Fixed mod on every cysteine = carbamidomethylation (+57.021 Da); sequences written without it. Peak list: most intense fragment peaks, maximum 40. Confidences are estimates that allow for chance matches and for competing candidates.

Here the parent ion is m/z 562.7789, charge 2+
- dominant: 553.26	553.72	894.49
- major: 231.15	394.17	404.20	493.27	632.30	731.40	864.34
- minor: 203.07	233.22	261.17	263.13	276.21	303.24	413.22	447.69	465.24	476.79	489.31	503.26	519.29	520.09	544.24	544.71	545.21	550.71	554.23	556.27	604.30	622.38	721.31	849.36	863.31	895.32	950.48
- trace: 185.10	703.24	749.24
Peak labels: 276.21 y(2) | 404.20 y(3) | 503.26 y(4) | 632.30 y(5) | 731.40 y(6) | 894.49 y(7) | 447.69 y(7)^2+ | 231.15 b(2) | 394.17 b(3) | 493.27 b(4) | 622.38 b(5) | 721.31 b(6) | 849.36 b(7) | 950.48 b(8) | 604.30 b(5)-H2O | 703.24 b(6)-H2O | 203.07 a(2) | 465.24 a(4) | 553.72 prec-H2O^2+ | 895.32 y(7) isotope
Possible identities:
1. TEYVEVQTR: firm
Modified residues: none | Elemental formula: C48H77N13O18 | Intensity explained: 69% | Protein: Transcription elongation factor S-II (AB1Y20_017121, A0AB34IBS1) | Protein positions: 339-347 | Neutral mass: 1123.543 Da

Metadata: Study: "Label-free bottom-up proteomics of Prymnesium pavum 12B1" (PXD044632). The sample comes from Prymnesium parvum. Recorded for this sample: strain: 12B1; material: lyophilized cell pellet; extract: tryptic peptides (urea/SDS lysate). The protease here was trypsin. Acquisition details: instrument Orbitrap Fusion, fragmentation CID. Expect fragment mass errors of up to 0.5 m/z.